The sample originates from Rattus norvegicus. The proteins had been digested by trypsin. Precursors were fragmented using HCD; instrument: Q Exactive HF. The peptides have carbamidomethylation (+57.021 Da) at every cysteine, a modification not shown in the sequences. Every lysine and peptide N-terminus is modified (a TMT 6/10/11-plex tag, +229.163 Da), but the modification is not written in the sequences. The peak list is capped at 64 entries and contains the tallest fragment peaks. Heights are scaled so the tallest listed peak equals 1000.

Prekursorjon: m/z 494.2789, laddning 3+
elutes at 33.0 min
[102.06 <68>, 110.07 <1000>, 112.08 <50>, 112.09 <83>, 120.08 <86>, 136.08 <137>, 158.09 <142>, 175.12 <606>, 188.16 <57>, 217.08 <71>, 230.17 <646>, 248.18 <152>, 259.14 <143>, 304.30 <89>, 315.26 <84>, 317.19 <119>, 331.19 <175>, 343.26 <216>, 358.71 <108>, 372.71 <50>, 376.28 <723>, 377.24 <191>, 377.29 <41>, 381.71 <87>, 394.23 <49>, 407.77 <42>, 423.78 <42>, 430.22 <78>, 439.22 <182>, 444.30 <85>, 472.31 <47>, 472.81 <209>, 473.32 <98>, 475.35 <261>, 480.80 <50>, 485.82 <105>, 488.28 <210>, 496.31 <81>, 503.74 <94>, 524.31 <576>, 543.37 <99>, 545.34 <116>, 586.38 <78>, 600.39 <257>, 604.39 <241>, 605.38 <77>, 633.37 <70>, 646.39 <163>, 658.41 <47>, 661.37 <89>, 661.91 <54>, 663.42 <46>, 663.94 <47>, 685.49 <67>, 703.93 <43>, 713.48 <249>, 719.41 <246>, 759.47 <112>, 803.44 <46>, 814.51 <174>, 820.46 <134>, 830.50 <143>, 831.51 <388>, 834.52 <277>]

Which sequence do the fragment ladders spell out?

The precursor's neutral mass is 1479.815 Da, given m/z 494.2789 and charge 3+.

y ladder (C-terminus first), start = water + proton (19.018):
y1 376.28: +357.26 = K(+229.16)
y2 475.35: +99.07 = V
y3 604.39: +129.04 = E
y4 719.41: +115.02 = D
y5 820.46: +101.05 = T
The last y ion falls 660.36 short of MH+, which corresponds to a gap of unknown composition

We read the b series from the N-terminus, starting from a proton (1.007):
b1 377.24: +376.23 = F with the terminal +229.16
b2 524.31: +147.07 = F
b3 661.37: +137.06 = H

The peptide assignment is FFHTDEVK, for which the calculated mass is 1479.813 Da.

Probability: 0.99
Matched peaks: 110.07 immonium H | 376.28 y_1 | 230.17 tag ion | 524.31 b_2 | 475.35 y_2 | 719.41 y_4 | 604.39 y_3 | 488.28 precursor-H2O 3+ | 377.24 b_1 | 439.22 b_5 2+ | 331.19 b_3 2+ | 820.46 y_5 | 503.74 b_6 2+ | 661.37 b_3 | 381.71 b_4 2+ | 120.08 immonium F | 496.31 a_2 | 586.38 y_3-H2O | 430.22 b_5-H2O 2+ | 217.08 int TD | 633.37 a_3 | 102.06 immonium E | 372.71 b_4-H2O 2+ | 803.44 y_5-NH3